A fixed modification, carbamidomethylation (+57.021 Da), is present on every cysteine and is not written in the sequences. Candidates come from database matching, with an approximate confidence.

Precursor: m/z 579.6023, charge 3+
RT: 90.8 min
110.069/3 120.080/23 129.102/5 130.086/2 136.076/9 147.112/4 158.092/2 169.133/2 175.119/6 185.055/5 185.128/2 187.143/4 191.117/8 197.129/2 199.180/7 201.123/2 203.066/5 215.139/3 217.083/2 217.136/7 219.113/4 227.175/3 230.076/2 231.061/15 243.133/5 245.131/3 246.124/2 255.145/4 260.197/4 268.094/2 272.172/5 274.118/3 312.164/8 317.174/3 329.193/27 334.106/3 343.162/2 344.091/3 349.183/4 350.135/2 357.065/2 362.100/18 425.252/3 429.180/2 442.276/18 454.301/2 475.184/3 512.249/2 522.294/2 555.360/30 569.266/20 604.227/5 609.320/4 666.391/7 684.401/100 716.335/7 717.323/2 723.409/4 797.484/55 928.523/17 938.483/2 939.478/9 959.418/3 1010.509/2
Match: LISWYDNEFGYSSR
Probability correct: 0.99
Chemical formula: C80H109N19O25 | Error: +0.5 ppm | Share of listed intensity explained: 16% | Protein match: Glyceraldehyde-3-phosphate dehydrogenase (g.26756, A0A1B6H4I5)
Ion assignments: {"175.119": "y(1)", "349.183": "y(3)", "512.249": "y(4)", "569.266": "y(5)", "716.335": "y(6)", "959.418": "y(8)", "227.175": "b(2)", "158.092": "y(1)-NH3", "199.180": "a(2)", "120.080": "imm F", "136.076": "imm Y"}

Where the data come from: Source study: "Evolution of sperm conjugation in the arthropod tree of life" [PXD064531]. Recorded for this sample: organism: Cuerna striata; material: spermatostyles (pooled from several males); extract: SDS-PAGE gel slice, in-gel tryptic digest; fraction: gel slice 3. Enzyme: trypsin. Mass spectrometer: Orbitrap Fusion Lumos.